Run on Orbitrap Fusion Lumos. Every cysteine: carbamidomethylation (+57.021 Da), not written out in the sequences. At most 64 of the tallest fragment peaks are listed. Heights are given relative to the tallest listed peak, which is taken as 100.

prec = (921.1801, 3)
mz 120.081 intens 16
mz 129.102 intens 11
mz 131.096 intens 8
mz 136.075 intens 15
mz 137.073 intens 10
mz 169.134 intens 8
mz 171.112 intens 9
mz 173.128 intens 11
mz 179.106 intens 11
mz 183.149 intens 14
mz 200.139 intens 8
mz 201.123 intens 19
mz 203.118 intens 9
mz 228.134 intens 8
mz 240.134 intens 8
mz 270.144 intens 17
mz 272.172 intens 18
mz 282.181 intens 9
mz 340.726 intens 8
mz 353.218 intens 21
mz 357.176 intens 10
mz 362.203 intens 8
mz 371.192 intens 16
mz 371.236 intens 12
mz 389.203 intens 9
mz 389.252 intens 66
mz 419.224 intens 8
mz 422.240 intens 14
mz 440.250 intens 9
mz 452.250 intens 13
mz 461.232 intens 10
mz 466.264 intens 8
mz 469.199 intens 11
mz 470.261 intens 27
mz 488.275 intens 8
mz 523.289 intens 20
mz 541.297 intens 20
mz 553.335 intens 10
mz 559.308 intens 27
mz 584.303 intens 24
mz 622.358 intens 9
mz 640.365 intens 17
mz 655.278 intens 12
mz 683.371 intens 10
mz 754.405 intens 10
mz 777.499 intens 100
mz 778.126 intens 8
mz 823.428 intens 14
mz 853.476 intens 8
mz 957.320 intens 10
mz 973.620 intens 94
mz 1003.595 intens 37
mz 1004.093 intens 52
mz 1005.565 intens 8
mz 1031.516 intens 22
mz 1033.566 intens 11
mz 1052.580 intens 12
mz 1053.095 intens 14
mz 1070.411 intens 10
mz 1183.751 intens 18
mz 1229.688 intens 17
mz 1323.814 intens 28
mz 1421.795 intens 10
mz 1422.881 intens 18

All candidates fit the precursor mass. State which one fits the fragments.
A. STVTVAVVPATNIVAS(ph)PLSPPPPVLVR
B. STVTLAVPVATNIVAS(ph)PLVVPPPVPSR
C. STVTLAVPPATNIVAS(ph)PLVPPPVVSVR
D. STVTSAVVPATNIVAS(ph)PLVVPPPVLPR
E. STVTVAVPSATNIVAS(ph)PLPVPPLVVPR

E, that is, STVTVAVPSATNIVAS(ph)PLPVPPLVVPR. Matches among the b and y ions: 7 for A, 1 for B, 1 for C, 5 for D and 12 for E.

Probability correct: 99%
Labelled peaks:
171.112 internal VA
173.128 internal TV-CO
200.139 internal NI-CO
201.123 internal TV
228.134 internal NI
270.144 b3-H2O
272.172 y2
340.726 y6++
357.176 internal PSAT
371.192 b4-H2O
371.236 y3
389.203 b4
389.252 y7++
470.261 b5-H2O
488.275 b5
541.297 b6-H2O
559.308 b6
584.303 internal PSATNI
640.365 b7-H2O
777.499 y7
973.620 y9
1003.595 y20-H3PO4++
1004.093 y20-H3PO4++ iso1
1052.580 y20++
1053.095 y20++ iso1
1183.751 y11
1323.814 y13-H3PO4
1421.795 y13
1422.881 y14-H3PO4